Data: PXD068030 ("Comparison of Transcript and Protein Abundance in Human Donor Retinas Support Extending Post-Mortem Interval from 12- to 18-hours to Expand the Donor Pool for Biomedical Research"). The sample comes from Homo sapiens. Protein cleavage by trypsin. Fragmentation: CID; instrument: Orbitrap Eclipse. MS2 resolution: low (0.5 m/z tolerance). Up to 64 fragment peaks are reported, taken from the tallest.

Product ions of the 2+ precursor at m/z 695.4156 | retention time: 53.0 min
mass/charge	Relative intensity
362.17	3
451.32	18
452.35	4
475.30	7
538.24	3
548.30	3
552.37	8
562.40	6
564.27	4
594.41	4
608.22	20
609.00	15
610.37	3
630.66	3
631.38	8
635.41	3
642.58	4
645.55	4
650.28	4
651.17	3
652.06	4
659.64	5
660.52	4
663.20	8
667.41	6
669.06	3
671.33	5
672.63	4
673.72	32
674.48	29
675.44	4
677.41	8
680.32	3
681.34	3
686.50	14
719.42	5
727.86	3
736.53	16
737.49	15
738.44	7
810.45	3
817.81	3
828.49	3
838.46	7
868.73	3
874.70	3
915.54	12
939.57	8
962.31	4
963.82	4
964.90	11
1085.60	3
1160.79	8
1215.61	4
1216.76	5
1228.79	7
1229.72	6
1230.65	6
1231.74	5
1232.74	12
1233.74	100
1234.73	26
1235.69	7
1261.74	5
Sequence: (tmtpro)-GLSEFTK(tmtpro)
Posterior probability: 0.45
Also possible: (tmtpro)-GISEFTK(tmtpro) (prob. 0.45)
Precursor neutral mass: 1388.817 Da
Peaks accounted for under the best match: 362.17 = b1, 451.32 = y1, 452.35 = y1 isotope, 475.30 = b2, 552.37 = y2, 562.40 = b3, 681.34 = y3-18, 686.50 = precursor-18^2, 828.49 = y4, 838.46 = b5, 915.54 = y5, 939.57 = b6